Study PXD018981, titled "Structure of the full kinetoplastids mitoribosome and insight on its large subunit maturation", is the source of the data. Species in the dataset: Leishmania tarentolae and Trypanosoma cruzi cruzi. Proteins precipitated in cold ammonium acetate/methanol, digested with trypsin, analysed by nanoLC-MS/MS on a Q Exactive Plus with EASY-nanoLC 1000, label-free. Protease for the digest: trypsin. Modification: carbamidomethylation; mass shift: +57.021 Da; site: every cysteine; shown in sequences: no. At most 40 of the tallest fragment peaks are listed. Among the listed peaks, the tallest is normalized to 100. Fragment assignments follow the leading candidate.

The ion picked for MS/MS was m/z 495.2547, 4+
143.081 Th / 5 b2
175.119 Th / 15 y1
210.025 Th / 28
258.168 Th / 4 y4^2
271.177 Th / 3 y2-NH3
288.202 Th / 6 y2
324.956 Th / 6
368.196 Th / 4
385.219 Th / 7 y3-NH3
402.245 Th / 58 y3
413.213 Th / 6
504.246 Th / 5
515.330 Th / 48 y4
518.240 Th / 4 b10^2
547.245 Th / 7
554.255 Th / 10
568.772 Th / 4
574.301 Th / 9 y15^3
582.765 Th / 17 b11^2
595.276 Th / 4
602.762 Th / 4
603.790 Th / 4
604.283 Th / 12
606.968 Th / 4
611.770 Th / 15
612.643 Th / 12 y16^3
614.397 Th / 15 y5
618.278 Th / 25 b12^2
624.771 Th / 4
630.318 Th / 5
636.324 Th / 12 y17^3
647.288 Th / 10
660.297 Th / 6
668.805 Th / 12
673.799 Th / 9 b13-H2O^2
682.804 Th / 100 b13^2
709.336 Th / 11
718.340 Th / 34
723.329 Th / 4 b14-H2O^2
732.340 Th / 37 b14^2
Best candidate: AADQLAKEGIEAEVINLR with a calcium ion in place of two protons (+37.947 Da); the site is not settled
Posterior probability: 0.90
Lower-ranked matches: none in contention
Precursor neutral mass: 1976.990 Da